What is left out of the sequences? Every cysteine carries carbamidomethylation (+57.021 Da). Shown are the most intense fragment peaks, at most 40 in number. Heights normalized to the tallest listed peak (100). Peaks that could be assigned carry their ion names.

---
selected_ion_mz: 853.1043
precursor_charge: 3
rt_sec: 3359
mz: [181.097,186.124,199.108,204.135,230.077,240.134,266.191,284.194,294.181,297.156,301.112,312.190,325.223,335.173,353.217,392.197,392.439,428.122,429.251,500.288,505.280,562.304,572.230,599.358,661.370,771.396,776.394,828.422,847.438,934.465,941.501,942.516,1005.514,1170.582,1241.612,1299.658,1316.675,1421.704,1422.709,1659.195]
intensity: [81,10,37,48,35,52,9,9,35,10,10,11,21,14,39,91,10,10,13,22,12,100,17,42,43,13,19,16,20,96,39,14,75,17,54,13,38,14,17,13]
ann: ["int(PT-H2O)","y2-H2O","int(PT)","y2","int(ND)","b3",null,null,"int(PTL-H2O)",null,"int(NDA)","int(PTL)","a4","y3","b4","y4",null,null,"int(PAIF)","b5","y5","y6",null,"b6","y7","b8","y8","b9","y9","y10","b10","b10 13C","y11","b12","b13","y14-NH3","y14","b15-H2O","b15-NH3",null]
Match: APAIFVGDGINDAPTLASADVGIGMGK (0.99)
Error: +0.7 ppm | Protein match: Cadmium, zinc and cobalt-transporting ATPase (cadA, Q59465)

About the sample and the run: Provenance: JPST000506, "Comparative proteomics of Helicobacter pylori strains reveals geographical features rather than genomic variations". Sample details: organism: Helicobacter pylori. enzyme=trypsin.